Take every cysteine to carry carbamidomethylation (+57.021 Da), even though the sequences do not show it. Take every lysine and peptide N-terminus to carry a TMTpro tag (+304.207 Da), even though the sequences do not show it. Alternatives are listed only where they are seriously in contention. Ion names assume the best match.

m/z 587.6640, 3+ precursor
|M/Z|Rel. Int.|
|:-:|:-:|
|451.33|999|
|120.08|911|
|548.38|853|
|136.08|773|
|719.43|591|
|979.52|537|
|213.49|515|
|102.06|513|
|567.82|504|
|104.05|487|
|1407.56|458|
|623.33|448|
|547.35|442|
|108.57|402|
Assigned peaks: 102.06: immonium E; 104.05: immonium M; 120.08: immonium F; 451.33: y_1; 547.35: b_2; 548.38: y_2; 719.43: b_4; 979.52: b_6
Candidates, best first:
1. LEATMEFSPK | 99%
Modifications: only the fixed ones
Elemental formula: C67[13C]14H131N13[15N]4O23S
Precursor error: +1.5 ppm
Bond coverage: 5 of 9
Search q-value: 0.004
Order not shown by the fragments: L1-E2, A3-T4, M5-E6, F7-S8

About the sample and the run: The sample was sourced from Mus musculus. Conditions of this sample: material: medial prefrontal cortex. Peptides were generated by digestion with trypsin. Recorded on Orbitrap Fusion Lumos.